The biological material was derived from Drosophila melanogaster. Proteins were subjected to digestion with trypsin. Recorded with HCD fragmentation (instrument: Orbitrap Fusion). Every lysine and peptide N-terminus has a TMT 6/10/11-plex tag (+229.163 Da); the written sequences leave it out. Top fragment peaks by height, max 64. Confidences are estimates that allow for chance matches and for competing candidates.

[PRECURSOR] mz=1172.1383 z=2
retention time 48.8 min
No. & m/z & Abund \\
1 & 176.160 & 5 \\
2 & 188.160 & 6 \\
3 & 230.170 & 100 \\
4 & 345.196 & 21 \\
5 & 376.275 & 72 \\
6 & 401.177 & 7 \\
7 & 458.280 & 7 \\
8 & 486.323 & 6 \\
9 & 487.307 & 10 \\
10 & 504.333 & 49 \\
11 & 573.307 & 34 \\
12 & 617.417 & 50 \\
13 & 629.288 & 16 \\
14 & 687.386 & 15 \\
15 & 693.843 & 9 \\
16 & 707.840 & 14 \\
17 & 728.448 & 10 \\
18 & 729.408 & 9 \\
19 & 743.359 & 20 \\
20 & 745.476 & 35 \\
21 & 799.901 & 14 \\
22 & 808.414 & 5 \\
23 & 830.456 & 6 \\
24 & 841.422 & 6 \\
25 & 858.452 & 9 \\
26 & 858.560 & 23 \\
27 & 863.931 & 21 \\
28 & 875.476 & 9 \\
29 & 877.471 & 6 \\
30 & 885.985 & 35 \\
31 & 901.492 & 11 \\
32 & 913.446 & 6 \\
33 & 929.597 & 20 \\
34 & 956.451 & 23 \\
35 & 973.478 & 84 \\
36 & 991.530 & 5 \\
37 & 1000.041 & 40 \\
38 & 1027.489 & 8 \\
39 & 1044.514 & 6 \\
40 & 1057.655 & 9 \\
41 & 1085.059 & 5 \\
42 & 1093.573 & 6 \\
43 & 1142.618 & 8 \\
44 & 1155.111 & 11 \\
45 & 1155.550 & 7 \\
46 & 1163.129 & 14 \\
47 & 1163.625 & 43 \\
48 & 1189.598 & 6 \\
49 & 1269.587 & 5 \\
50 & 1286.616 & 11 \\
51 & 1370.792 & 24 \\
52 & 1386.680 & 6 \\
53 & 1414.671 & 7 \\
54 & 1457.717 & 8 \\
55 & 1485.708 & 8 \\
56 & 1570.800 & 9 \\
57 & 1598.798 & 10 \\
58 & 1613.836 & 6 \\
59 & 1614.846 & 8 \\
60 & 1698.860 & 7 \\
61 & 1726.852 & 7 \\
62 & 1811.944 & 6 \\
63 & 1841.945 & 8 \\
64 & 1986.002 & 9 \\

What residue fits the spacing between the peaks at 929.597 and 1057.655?
The residue matching the gap of 128.058 is glutamine (Q), residue mass 128.059.

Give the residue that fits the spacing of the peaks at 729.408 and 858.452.
Subtraction gives 129.044, which matches the residue mass of glutamate (E) (129.043).

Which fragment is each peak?
230.170 tag ion; 973.478 b6; 376.275 y1; 617.417 y3; 504.333 y2; 1163.625 precursor-NH3++; 1000.041 y15++; 745.476 y4; 885.985 y13++; 573.307 b3; 1370.792 y10; 858.560 y5; 956.451 b6-NH3; 863.931 b13++; 345.196 b1; 743.359 b11++; 929.597 y6; 1163.129 precursor-H2O++; 707.840 b10++; 799.901 b12++; 1286.616 b9; 728.448 y4-NH3; 487.307 y2-NH3; 1598.798 b12; 1570.800 a12; 858.452 b5; 1057.655 y7; 729.408 b4; 1457.717 a11; 1027.489 b7-NH3; 1485.708 b11; 1155.550 b8-NH3; 401.177 internal DRE; 1726.852 b13; 458.280 b2; 1414.671 b10; 1698.860 a13; 1386.680 a10; 1044.514 b7; 830.456 a5; 877.471 y13-NH3++; 486.323 y2-H2O; 841.422 b5-NH3; 991.530 y15-NH3++; 1269.587 b9-NH3

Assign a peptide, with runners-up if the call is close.
DLDREDAQNQALQLQK
Confidence: very strong

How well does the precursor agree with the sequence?
Since the calculated m/z is 1172.1371, the error works out to +1.1 ppm.

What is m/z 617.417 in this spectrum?
m/z 617.417: y3, the last 3 residues (LQK), charge 1+.

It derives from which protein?
Restin homolog (CLIP-190, Q9VJE5), residues 388 to 403.